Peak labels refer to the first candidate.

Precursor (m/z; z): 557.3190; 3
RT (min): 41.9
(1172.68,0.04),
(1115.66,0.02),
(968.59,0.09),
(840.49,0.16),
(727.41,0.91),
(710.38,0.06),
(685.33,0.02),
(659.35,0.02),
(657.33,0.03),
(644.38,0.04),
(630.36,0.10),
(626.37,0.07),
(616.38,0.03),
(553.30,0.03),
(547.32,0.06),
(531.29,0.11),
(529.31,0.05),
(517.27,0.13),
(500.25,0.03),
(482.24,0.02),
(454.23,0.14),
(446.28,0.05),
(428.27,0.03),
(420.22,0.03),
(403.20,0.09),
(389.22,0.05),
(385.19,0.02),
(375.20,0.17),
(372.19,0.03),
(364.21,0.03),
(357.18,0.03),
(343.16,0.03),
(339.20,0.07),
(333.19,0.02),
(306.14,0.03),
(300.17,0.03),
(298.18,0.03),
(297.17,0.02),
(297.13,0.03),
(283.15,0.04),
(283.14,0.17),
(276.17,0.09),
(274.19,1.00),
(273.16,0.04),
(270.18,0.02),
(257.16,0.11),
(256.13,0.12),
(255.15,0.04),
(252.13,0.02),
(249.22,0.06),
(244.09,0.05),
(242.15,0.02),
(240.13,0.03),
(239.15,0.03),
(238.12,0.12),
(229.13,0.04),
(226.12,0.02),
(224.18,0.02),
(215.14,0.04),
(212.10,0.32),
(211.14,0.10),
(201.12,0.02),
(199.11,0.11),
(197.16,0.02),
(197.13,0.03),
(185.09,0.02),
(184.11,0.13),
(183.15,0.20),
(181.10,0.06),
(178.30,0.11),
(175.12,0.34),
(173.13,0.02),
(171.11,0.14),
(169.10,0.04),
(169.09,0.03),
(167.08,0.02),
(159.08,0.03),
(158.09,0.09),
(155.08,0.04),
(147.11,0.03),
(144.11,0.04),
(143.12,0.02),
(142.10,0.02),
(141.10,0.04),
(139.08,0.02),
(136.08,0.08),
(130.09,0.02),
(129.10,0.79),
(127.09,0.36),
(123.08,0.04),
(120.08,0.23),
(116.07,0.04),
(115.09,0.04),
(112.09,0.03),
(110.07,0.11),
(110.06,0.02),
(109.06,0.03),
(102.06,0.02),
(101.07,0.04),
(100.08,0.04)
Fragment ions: 175.12 is y(1); 274.19 is y(2); 389.22 is y(3); 517.27 is y(4); 630.36 is y(5); 727.41 is y(6); 364.21 is y(6)(2+); 840.49 is y(7); 968.59 is y(8); 1115.66 is y(9); 1172.68 is y(10); 229.13 is b(2); 300.17 is b(3); 158.09 is y(1)-NH3; 257.16 is y(2)-NH3; 372.19 is y(3)-NH3; 500.25 is y(4)-NH3; 710.38 is y(6)-NH3; 212.10 is b(2)-NH3; 283.14 is b(3)-NH3; 685.33 is b(7)-NH3; 144.11 is a(1); 141.10 is AP-CO internal; 159.08 is TG internal; 169.10 is AP internal; 171.11 is PT-CO internal; 181.10 is PT-H2O internal; 183.15 is IP-CO internal; 199.11 is PT internal; 211.14 is IP internal; 226.12 is GAP internal; 238.12 is PTG-H2O internal; 242.15 is IQ internal; 244.09 is QD internal; 256.13 is PTG internal; 276.17 is FK internal; 306.14 is TGF internal; 333.19 is GFK internal; 339.20 is PIQ internal; 343.16 is QDV internal; 357.18 is IQD internal; 403.20 is PTGF internal; 446.28 is GFKI internal; 454.23 is PIQD internal; 531.29 is PTGFK internal; 553.30 is PIQDV internal; 644.38 is PTGFKI internal; 101.07 is imm(Q); 112.09 is imm(R-NH3); 120.08 is imm(F)
Proposed sequence: K[Carbamyl]GAPTGFKIPIQDVR
Conf.: 80%
Also possible: [Carbamyl]-KGAPTGFKIPIQDVR (5%)
The fragments leave the site open.
Source protein: C-1-tetrahydrofolate synthase, cytoplasmic (O3P69_012202, A0AAW0TC43) | Observed mass: 1668.935 Da

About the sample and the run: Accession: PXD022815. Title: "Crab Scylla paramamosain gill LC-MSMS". The material is from Scylla paramamosain. enzyme=trypsin. Instrument: Orbitrap Fusion Lumos, HCD.